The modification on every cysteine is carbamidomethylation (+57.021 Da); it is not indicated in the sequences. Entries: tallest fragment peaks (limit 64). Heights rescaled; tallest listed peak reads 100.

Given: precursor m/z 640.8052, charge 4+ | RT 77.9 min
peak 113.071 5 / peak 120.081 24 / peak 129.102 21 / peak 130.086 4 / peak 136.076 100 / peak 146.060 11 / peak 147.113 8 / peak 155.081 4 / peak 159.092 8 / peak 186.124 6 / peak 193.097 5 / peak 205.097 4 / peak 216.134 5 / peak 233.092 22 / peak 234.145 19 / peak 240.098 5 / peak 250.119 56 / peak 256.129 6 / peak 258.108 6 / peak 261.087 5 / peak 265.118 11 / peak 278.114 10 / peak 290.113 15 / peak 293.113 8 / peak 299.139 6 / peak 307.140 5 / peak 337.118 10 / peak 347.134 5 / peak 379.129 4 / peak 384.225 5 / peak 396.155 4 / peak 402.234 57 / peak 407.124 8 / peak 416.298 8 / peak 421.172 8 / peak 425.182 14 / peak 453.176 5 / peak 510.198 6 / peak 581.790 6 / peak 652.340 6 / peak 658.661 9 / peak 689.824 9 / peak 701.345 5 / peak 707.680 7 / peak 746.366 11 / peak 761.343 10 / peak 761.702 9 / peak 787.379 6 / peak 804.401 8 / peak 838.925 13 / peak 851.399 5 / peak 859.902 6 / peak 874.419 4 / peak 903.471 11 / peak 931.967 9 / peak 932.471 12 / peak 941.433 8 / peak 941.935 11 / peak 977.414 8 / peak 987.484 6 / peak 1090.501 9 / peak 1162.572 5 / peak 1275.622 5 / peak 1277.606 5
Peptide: NYYEQWGKLTDCVVMRDPASK (confidence 0.99)
Chemical formula: C112H170N30O35S2
Precursor error: +1.2 ppm
Bonds covered: 12 of 20
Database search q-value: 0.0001
Source protein: Heterogeneous nuclear ribonucleoproteins A2/B1 (Hnrnpa2b1, O88569)
Protein's organism: Mus musculus
Ion assignments: 129.10 -> y(1)-H2O, 130.09 -> y(1)-NH3, 136.08 -> Imm-Y, 147.11 -> y(1), 159.09 -> Imm-W, 186.12 -> int GK, 216.13 -> y(2)-H2O, 234.15 -> y(2), 240.10 -> int EQ-H2O, 250.12 -> a(2), 256.13 -> int PAS, 258.11 -> int EQ, 261.09 -> b(2)-NH3, 265.12 -> int YE-CO, 278.11 -> b(2), 293.11 -> int YE, 384.23 -> y(4)-H2O, 402.23 -> y(4), 421.17 -> int YEQ, 581.79 -> y(10)++, 689.82 -> y(12)++, 746.37 -> y(13)++, 761.70 -> y(19)+++, 787.38 -> y(7)-NH3, 804.40 -> y(7), 838.93 -> y(15)++, 903.47 -> y(8), 931.97 -> y(16)++, 932.47 -> y(16)++ isotope, 987.48 -> y(17)-NH3++, 1162.57 -> y(10), 1277.61 -> y(11)

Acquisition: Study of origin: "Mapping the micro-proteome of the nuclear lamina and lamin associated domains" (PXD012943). Organism(s): Mus musculus. Nuclei isolated, lysed in urea, trypsin digested, biotinylated peptides enriched with anti-biotin antibody (BioSITe), C18 desalted; nanoLC-MS/MS on Orbitrap Fusion Lumos, 95 min gradient, HCD. The proteins underwent trypsin digestion. The data were collected using HCD fragmentation.